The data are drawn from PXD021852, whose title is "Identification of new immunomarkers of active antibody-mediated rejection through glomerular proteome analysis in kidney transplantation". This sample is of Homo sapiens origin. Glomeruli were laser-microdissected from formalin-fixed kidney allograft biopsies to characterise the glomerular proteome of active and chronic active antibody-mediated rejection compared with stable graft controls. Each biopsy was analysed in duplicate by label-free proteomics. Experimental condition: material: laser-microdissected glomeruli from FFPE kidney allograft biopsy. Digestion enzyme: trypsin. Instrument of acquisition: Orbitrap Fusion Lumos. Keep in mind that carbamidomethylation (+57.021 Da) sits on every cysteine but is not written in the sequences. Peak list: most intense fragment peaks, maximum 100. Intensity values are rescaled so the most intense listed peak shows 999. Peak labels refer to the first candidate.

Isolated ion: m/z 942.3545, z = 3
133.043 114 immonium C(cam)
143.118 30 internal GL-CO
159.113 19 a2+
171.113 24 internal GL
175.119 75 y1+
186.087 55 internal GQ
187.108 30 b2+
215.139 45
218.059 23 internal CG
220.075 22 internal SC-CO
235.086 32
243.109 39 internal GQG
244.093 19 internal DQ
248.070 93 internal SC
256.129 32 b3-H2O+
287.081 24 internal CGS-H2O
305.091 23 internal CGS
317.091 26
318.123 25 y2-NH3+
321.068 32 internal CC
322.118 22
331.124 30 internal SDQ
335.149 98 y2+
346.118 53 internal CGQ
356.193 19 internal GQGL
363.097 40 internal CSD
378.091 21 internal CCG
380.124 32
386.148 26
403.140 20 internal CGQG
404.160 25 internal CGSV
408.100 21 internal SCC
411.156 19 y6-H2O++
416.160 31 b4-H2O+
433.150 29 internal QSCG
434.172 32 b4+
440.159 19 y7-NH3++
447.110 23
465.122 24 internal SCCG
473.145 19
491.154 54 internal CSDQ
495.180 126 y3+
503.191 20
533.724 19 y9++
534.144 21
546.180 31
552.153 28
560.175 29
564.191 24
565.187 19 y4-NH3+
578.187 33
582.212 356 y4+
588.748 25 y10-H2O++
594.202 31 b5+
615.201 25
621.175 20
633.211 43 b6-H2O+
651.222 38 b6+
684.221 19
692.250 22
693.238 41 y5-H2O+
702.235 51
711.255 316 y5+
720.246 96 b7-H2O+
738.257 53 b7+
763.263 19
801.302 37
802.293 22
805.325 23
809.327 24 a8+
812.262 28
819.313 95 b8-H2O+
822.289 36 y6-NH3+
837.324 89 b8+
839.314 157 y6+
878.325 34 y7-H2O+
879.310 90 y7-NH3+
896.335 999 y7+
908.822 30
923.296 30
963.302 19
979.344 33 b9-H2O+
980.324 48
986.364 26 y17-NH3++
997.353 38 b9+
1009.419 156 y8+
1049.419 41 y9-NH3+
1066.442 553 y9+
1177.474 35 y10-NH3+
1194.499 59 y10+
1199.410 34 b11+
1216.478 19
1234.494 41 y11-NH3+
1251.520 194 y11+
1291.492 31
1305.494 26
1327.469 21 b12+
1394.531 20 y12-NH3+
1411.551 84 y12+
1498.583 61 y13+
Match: VSSCCGSVCSDQSCGQGLGQESCCR
Certainty: confident
PTMs: only the fixed ones
Calculated mass: 2824.0398 Da
Mass error: +0.7 ppm
From protein: Keratin-associated protein 4-3 (KRTAP4-3, Q9BYR4)